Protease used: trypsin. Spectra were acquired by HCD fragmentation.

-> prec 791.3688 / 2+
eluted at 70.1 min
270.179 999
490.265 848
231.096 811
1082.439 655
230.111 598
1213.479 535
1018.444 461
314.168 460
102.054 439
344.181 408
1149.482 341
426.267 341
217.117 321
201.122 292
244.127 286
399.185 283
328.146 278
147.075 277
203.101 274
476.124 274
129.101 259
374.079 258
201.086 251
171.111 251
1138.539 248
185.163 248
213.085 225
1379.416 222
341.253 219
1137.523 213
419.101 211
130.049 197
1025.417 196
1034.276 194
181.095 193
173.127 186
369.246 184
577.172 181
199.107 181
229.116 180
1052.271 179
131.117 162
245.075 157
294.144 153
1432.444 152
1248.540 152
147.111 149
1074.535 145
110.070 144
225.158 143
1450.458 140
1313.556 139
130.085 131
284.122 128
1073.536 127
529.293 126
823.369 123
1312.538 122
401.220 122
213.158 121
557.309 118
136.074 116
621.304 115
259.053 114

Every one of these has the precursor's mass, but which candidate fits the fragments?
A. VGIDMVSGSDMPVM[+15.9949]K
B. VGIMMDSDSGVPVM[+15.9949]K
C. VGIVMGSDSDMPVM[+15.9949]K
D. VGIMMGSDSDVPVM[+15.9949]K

VGIVMGSDSDMPVM[+15.9949]K, choice C. Matching b and y ions: 7 for A, 6 for B, 12 for C and 6 for D.

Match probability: 99%
Assignments: 147.111 y1+, 294.144 y2+, 490.265 y4+, 621.304 y5+, 823.369 y7+, 1025.417 y9+, 1082.439 y10+, 1213.479 y11+, 1312.538 y12+, 270.179 b3+, 369.246 b4+, 557.309 b6+, 130.085 y1-NH3+, 426.267 y4-CH4SO+, 1018.444 y10-CH4SO+, 1149.482 y11-CH4SO+, 1248.540 y12-CH4SO+, 129.101 a2+, 341.253 a4+, 401.220 internal GIVM